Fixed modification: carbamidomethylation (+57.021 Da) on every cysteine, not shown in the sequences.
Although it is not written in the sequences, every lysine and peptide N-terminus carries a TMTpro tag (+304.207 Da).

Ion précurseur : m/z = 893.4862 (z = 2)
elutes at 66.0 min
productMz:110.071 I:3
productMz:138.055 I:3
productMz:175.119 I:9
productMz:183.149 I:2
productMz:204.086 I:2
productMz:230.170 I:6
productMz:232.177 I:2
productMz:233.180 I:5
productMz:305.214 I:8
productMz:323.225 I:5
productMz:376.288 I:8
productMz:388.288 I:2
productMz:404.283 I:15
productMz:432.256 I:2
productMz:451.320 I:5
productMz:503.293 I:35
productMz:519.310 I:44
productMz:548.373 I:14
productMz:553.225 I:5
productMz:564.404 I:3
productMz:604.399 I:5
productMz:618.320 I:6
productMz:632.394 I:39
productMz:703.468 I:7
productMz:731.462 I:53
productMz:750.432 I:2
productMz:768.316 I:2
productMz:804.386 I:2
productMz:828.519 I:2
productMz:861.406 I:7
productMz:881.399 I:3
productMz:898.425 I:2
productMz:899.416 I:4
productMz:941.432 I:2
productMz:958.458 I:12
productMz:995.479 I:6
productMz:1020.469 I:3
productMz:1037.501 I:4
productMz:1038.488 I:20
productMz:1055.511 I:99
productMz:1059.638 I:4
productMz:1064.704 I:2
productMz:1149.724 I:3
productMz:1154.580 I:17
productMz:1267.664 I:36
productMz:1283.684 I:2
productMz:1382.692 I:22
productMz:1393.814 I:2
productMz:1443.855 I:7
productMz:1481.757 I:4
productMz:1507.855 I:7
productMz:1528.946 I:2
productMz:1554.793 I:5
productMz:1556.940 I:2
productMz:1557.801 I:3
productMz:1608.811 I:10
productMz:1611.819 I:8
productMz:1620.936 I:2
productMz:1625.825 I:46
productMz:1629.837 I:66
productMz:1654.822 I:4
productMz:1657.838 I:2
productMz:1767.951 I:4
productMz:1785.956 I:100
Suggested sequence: VDIVPPGGEN[+0.9840]AGSLR, probability 0.99
Modified residues: deamidation on N10
Elemental formula: C71[13C]7H129N19[15N]2O26
Calculated mass: 1784.9593 Da
Precursor error: -0.8 ppm
Matched intensity: 69%
Cleavages seen: 11 of 14
Precursor neutral mass: 1784.958 Da
Order taken from the database: G8-E9, G12-L14
Marked peaks: 175.119 -> y1, 305.214 -> cleaved tag, 376.288 -> a1, 404.283 -> b1, 432.256 -> y4, 503.293 -> y5, 519.310 -> b2, 553.225 -> internal-PPGGEN[+0.9840], 604.399 -> a3, 618.320 -> y6, 632.394 -> b3, 703.468 -> a4, 731.462 -> b4, 804.386 -> y8, 828.519 -> b5, 861.406 -> y9, 941.432 -> y10-NH3, 958.458 -> y10, 1037.501 -> y11-H2O, 1038.488 -> y11-NH3, 1055.511 -> y11, 1154.580 -> y12, 1267.664 -> y13, 1283.684 -> b10, 1382.692 -> y14, 1481.757 -> b13-NH3, 1785.956 -> p

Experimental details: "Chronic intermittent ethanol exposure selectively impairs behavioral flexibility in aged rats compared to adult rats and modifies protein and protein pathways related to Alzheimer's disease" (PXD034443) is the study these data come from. Organism: Rattus norvegicus. The sample: material: hippocampus; time: aged (70 weeks old at start); tmt mix: ethanol gavage and water gavage rats; fraction: 18. Protein cleavage by trypsin. Spectrometer: Q Exactive HF.